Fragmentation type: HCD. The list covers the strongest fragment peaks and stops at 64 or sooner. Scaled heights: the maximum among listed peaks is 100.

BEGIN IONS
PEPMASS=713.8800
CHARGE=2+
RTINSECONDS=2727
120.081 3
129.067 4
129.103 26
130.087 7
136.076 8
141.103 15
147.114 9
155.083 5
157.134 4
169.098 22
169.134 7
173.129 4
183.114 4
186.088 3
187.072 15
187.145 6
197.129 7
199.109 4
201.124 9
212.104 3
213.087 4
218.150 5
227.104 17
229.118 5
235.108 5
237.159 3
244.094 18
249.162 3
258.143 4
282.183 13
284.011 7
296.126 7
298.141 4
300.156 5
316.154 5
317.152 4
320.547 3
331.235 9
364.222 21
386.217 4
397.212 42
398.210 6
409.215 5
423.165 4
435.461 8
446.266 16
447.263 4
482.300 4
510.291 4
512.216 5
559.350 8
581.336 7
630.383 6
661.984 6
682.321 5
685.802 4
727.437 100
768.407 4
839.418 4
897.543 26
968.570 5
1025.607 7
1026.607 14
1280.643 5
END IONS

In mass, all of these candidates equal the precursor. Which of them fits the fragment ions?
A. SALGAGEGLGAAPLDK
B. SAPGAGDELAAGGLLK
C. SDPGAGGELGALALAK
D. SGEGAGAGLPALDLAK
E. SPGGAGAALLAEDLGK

D, SGEGAGAGLPALDLAK. Ion types: b and y; matched: 2 for A, 2 for B, 4 for C, 11 for D and 2 for E.

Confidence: secure, 99%
What each peak is: 129.10 is y1-H2O | 130.09 is y1-NH3 | 147.11 is y1 | 186.09 is internal GAG | 201.12 is y2-NH3 | 218.15 is y2 | 244.09 is internal GEG | 282.18 is internal LPA | 300.16 is internal ALD | 331.24 is y3 | 397.21 is internal PALD | 446.27 is y4 | 510.29 is internal PALDL | 512.22 is b7-H2O | 559.35 is y5 | 630.38 is y6 | 682.32 is b9-H2O | 727.44 is y7 | 897.54 is y9 | 968.57 is y10 | 1025.61 is y11 | 1280.64 is b15